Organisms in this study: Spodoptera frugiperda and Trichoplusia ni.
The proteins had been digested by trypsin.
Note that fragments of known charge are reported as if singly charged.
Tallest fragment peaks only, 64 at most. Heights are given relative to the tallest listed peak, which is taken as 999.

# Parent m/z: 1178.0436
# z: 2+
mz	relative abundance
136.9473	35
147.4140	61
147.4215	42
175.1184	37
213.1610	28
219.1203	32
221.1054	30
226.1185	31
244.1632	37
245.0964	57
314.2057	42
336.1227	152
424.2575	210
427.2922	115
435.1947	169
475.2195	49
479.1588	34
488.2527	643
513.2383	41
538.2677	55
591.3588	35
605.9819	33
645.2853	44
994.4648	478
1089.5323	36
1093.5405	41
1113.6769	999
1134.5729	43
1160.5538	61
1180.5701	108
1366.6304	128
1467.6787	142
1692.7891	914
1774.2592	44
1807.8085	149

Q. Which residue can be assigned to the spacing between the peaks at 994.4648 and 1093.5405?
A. They sit 99.0757 apart, and that matches valine (V) (residue mass 99.0684).

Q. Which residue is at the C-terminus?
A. Arginine, written R.

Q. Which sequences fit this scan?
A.
- STM[Oxidation]VLDPQTGESVPMEVAYER (confident)

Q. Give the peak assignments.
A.
| m/z | ion |
|---|---|
| 175.1184 | y1 |
| 213.1610 | int. VL |
| 226.1185 | int. PQ |
| 336.1227 | b3 |
| 435.1947 | b4 |
| 475.2195 | int. M[Oxidation]VLD |
| 538.2677 | y4 |
| 645.2853 | b6-H2O |
| 994.4648 | y8 |
| 1093.5405 | y9 |
| 1180.5701 | y10 |
| 1366.6304 | y12 |
| 1467.6787 | y13 |
| 1692.7891 | y15 |
| 1807.8085 | y16 |

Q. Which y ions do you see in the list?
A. y1, y4, y8, y9, y10, y12, y13, y15 and y16.

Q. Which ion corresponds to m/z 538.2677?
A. m/z 538.2677, ion y4, the last 4 residues (AYER), charge 1+.

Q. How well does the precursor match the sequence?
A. Theoretical m/z 1178.0458; mass error -1.9 ppm.